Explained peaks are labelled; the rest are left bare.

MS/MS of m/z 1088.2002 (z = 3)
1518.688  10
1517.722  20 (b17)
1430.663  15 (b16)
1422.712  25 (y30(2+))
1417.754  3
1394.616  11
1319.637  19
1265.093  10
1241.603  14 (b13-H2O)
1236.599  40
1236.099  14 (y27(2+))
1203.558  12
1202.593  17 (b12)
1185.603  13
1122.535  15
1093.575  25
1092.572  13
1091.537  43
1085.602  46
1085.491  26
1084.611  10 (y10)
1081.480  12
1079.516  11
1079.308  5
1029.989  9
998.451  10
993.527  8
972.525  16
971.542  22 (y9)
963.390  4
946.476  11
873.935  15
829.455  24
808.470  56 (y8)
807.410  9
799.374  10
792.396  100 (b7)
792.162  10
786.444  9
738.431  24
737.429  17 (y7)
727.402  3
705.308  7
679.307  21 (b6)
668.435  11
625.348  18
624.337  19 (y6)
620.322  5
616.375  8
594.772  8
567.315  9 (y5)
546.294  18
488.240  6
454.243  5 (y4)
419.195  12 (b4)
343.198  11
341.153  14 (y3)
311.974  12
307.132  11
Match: SLM[+15.9949]APYLPQGGAGGGGSPYSEGGALYALGLIHAN
P(correct): 90%
PTMs: oxidation on M3; Chemical formula: C145H220N38O46S; Calculated mass: 3261.5765 Da; Intensity explained: 40%; Bond coverage: 14 of 33; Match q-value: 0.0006; Precursor neutral mass: 3261.579 Da; Residues whose order the peaks leave open: S1-A4, P5-Y6, P8-A12, P18-A24, H32-N34

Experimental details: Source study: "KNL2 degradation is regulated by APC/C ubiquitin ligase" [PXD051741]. Sampled organism(s): Arabidopsis thaliana. Recorded for this sample: extract: IgG bead affinity purification, in-gel tryptic digest. Enzyme: trypsin. Mass spectrometer: maXis.